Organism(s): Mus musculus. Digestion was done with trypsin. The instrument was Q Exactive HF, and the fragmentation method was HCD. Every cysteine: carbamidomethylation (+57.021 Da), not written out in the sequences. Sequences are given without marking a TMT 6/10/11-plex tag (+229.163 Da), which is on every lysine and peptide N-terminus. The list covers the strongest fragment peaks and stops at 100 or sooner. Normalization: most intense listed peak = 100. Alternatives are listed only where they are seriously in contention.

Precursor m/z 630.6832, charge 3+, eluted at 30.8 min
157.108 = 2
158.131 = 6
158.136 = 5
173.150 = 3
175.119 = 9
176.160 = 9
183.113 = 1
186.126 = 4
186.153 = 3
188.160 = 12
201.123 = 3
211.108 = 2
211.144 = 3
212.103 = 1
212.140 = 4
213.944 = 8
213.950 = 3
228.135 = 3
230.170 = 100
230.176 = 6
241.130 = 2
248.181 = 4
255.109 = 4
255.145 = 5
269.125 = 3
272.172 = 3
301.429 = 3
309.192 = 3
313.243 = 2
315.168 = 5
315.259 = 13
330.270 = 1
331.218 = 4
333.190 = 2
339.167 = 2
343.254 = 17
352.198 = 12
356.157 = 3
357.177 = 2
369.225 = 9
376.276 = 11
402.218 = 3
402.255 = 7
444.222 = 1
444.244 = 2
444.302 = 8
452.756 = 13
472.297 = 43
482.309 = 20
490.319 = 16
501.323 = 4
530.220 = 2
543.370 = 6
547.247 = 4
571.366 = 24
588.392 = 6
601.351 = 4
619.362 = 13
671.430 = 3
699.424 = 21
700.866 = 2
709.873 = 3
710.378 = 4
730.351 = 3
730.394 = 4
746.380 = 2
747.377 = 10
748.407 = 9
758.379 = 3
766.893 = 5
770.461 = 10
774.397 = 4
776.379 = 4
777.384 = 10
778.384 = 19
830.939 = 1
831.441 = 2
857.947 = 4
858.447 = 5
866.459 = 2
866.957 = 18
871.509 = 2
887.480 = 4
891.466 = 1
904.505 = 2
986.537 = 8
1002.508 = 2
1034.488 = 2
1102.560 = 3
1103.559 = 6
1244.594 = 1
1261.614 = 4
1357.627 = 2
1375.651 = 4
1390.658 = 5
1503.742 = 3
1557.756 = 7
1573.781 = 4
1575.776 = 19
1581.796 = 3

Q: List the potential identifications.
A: LEVQATDREENK [very strong, 99%]

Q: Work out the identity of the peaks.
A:
  230.170 tag ion
  315.259 a1
  339.167 EVQ-H2O internal
  343.254 b1
  357.177 EVQ internal
  376.276 y1
  444.222 ATDR internal
  444.244 y5-NH3++
  444.302 a2
  452.756 y5++
  472.297 b2
  490.319 y2
  530.220 DREE internal
  543.370 a3
  571.366 b3
  601.351 y3-H2O
  619.362 y3
  671.430 a4
  699.424 b4
  700.866 b10++
  709.873 y10++
  710.378 y10++ isotope
  730.394 y4-H2O
  748.407 y4
  770.461 b5
  774.397 y11++
  871.509 b6
  887.480 y5-NH3
  904.505 y5
  986.537 b7
  1002.508 y6-NH3
  1102.560 y7-H2O
  1103.559 y7-NH3
Likely interfering peptide: TAVCDIPPR (2+), giving y1 175.119, y2 272.172, y3 369.225, b2 402.255, y4 482.309, b3 501.323, b5 776.379